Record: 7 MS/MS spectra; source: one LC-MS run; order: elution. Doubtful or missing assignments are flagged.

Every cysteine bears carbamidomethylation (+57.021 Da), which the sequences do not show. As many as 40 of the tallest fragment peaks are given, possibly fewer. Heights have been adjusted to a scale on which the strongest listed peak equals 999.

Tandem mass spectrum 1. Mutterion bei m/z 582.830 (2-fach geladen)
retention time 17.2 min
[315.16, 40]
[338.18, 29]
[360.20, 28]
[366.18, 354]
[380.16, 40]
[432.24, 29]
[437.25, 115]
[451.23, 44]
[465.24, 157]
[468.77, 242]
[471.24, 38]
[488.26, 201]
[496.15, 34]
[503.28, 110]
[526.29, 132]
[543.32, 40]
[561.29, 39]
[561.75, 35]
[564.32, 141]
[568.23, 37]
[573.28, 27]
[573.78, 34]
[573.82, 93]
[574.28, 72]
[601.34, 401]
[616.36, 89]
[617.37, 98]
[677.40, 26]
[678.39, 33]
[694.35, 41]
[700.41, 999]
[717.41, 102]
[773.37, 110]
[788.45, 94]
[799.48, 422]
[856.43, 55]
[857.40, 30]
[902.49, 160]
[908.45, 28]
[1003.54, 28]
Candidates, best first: {"LDHVVIQQGR": 0.99}
Calculated mass: 1163.6411 Da
Intensity explained: 70%
Bond coverage: 7 of 9
Identified fragments:
mz,ion
700.41,y6
799.48,y7
601.34,y5
366.18,b3
468.77,y8++
488.26,y4
465.24,b4
564.32,b5
526.29,y9++
437.25,a4
573.82,prec-H2O++
471.24,y4-NH3
338.18,a3
360.20,y3
677.40,b6

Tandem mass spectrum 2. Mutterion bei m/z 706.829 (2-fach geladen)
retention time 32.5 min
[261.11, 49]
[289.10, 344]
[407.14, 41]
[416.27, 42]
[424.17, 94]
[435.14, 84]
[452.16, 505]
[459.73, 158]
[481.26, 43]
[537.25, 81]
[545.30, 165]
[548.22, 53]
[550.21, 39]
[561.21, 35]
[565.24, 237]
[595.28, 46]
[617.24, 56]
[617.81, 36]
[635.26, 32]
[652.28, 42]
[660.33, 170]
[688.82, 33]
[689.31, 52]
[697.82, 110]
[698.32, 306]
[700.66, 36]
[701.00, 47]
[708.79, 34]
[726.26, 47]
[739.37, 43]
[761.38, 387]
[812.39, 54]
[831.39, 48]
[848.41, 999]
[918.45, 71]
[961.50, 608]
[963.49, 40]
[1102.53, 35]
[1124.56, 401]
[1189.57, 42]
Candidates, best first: {"CQYISTDEQIR": 0.99}
Calculated mass: 1411.6402 Da
Intensity explained: 83%
Bond coverage: 6 of 10
Identified fragments:
mz,ion
848.41,y7
961.50,y8
452.16,b3
1124.56,y9
761.38,y6
289.10,b2
698.32,prec-NH3++
565.24,b4
660.33,y5
545.30,y4
697.82,prec-H2O++
424.17,a3
435.14,b3-NH3
537.25,a4
548.22,b4-NH3
261.11,a2
831.39,y7-NH3
481.26,y8++
652.28,b5
617.81,y10-H2O++

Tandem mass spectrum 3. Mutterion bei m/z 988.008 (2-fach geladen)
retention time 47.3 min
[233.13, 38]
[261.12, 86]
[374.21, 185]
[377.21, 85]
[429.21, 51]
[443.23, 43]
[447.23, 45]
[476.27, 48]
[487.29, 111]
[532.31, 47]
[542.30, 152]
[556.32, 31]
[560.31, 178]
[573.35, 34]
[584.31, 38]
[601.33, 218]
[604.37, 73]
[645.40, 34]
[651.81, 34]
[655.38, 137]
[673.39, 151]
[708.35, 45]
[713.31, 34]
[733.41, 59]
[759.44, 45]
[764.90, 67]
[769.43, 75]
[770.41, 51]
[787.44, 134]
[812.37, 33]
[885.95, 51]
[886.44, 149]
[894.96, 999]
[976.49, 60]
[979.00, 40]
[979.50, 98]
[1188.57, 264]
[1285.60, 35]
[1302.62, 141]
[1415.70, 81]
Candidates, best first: {"SVPYLLNPDNDEKIETK": 0.90}
Calculated mass: 1973.9946 Da
Intensity explained: 91%
Bond coverage: 7 of 16
Identified fragments:
mz,ion
894.96,y15++
1188.57,y10
601.33,internal-PYLLN
374.21,internal-PYL
560.31,b5
542.30,b5-H2O
673.39,b6
886.44,y15-NH3++
1302.62,y11
655.38,b6-H2O
787.44,b7
487.29,internal-PYLL
979.50,prec-NH3++
261.12,internal-PY
377.21,y3
1415.70,y12
769.43,b7-H2O
764.90,y13++
976.49,y8
885.95,y15-H2O++
770.41,b7-NH3
429.21,b4-H2O
532.31,a5
447.23,b4
708.35,y12++
759.44,a7
979.00,prec-H2O++
233.13,internal-PY-CO
1285.60,y11-NH3
651.81,y11++
645.40,a6

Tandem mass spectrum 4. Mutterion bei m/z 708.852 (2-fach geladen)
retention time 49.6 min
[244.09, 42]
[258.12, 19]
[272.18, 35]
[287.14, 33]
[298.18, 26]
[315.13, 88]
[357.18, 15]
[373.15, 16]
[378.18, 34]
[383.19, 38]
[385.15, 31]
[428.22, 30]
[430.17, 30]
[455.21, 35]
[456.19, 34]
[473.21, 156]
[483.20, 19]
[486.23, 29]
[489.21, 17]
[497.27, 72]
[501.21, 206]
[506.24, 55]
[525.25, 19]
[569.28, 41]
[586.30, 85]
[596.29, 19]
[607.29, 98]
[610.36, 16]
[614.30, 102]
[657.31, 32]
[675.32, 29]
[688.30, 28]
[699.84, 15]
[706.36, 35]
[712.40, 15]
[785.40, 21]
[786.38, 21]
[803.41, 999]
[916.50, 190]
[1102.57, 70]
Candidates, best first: {"GADAWIPVTQACK": 0.99}
Calculated mass: 1415.6867 Da
Intensity explained: 85%
Bond coverage: 8 of 12
Identified fragments:
mz,ion
803.41,y7
501.21,b5
916.50,y8
473.21,a5
614.30,b6
607.29,y5
315.13,b4
586.30,a6
497.27,internal-PVTQA
1102.57,y9
506.24,y4
244.09,b3
706.36,y6
378.18,y3
287.14,a4
657.31,internal-PVTQAC
486.23,internal-DAWI
785.40,y7-H2O
786.38,y7-NH3
483.20,b5-H2O
258.12,internal-AW
596.29,b6-H2O
489.21,y4-NH3
373.15,internal-DAW
699.84,prec-H2O++

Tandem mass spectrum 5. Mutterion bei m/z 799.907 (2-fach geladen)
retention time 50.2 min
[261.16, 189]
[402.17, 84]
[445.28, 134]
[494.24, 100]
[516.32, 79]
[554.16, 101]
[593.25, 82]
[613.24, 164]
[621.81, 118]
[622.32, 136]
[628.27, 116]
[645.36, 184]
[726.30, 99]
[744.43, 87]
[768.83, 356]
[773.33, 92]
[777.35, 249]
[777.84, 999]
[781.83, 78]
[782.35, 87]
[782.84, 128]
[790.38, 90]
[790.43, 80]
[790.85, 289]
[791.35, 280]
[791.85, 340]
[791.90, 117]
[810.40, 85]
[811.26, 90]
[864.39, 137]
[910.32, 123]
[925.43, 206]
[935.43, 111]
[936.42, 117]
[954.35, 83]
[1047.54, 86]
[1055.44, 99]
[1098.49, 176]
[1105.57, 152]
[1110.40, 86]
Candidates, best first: {"DQLHDSLSLNTLDK": 0.60, "other": 0.40}
Identified fragments:
mz,ion
1105.57,y10
621.81,y11++
494.24,b4
790.43,y7
Further peaks fit a co-eluting peptide: NAESVYADELNSMR (2+, m/z 799.86): b4 402.17, y7 864.39, y8 935.43, y9 1098.49

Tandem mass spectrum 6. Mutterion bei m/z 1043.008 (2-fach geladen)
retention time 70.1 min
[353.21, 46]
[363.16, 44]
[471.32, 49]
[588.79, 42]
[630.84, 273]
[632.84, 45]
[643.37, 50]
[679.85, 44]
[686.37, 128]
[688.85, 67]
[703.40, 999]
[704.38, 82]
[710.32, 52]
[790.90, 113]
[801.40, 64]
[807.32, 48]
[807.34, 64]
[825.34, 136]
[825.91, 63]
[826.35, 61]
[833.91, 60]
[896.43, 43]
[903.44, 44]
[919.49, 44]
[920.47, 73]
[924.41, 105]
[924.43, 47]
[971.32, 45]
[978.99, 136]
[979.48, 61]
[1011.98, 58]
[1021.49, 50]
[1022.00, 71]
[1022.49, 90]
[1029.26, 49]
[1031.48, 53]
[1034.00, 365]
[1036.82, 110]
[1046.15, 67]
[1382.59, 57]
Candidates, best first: {"EAFASFGDVIETDQRPFR": 0.90}
Calculated mass: 2083.9963 Da
Intensity explained: 60%
Bond coverage: 6 of 17
Identified fragments:
mz,ion
703.40,y5
1034.00,prec-H2O++
630.84,y10++
825.34,b8
686.37,y5-NH3
924.41,b9
801.40,y6-NH3
807.34,b8-H2O
833.91,y14++
1382.59,b13
1031.48,y8-NH3
710.32,b7
363.16,internal-ASFG
919.49,y7

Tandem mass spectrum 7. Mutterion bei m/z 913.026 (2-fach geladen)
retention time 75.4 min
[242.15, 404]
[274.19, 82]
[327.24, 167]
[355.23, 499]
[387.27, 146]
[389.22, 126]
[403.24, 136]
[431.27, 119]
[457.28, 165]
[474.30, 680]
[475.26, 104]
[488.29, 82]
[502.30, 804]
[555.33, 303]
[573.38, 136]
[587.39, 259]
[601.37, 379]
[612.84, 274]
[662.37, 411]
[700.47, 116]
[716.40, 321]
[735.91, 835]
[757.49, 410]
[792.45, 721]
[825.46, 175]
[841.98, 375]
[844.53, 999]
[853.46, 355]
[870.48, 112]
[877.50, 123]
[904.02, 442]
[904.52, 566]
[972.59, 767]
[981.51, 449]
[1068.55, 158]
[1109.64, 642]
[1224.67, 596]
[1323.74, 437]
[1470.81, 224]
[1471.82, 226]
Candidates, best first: {"AAVLFVDHQSGLLSLVR": 0.99}
Calculated mass: 1824.0258 Da
Intensity explained: 97%
Bond coverage: 15 of 16
Identified fragments:
mz,ion
844.53,y8
735.91,y13++
502.30,b5
972.59,y9
792.45,y14++
474.30,y4
1109.64,y10
1224.67,y11
904.52,prec-NH3++
355.23,b4
981.51,b9
904.02,prec-H2O++
1323.74,y12
662.37,y12++
757.49,y7
242.15,b3
601.37,b6
841.98,y15++
853.46,b8
716.40,b7
555.33,y10++
612.84,y11++
587.39,y5
1471.82,y13 isotope
1470.81,y13
825.46,a8
327.24,a4
457.28,y4-NH3
1068.55,b10
387.27,y3
573.38,a6
877.50,y16++
431.27,internal-AVLF
700.47,y6
475.26,internal-LFVD
274.19,y2

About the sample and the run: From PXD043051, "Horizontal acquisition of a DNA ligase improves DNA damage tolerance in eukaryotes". Sample organism: Adineta vaga. Sample conditions: material: whole animal soluble protein extract. Digested with trypsin. Acquisition was done on timsTOF Pro.